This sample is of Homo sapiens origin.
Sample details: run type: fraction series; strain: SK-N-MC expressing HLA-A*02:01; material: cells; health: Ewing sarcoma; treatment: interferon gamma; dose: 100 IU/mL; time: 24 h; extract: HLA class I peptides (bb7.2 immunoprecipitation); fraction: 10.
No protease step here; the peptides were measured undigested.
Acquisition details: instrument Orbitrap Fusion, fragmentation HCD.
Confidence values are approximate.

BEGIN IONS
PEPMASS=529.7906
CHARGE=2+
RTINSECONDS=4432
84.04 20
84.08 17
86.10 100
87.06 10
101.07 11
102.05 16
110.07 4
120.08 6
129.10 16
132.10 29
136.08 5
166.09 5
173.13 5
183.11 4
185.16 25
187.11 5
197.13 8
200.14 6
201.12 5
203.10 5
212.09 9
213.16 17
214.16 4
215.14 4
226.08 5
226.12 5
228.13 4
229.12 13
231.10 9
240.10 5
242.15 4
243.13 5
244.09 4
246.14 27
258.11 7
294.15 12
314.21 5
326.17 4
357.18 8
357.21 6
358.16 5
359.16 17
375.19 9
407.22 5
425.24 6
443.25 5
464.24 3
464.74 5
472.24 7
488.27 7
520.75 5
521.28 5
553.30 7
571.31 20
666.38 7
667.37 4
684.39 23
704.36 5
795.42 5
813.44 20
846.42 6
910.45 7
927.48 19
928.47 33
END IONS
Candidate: VLTEQIENL - 99%
Formula: C46H79N11O17 | Error: +1.0 ppm | Intensity explained: 75% | Backbone bonds with an ion: 7 of 8 | Protein match: Unconventional myosin-IXa (MYO9A, B2RTY4) | Protein positions: 2335-2343 | Protein's organism: Homo sapiens
Peak labels:
mz,ion
86.10,immonium L/I
132.10,y1
246.14,y2
185.16,a2
684.39,b6
813.44,b7
84.04,immonium E-H2O
571.31,b5
927.48,b8
213.16,b2
359.16,internal-TEQ
102.05,immonium E
229.12,y2-NH3
101.07,immonium Q
87.06,immonium N
375.19,y3
231.10,internal-TE
197.13,internal-LT-H2O
357.18,y3-H2O
910.45,b8-NH3
472.24,internal-LTEQ
666.38,b6-H2O
258.11,internal-EQ
488.27,y4
553.30,b5-H2O
846.42,y7
425.24,b4-H2O
521.28,p-NH3 2+
795.42,b7-H2O
314.21,b3
243.13,internal-IE
226.08,internal-EN-H2O
203.10,internal-TE-CO
358.16,y3-NH3
240.10,internal-EQ-H2O
443.25,b4
242.15,internal-QI
215.14,internal-LT
244.09,internal-EN
214.16,internal-QI-CO
228.13,y2-H2O
667.37,b6-NH3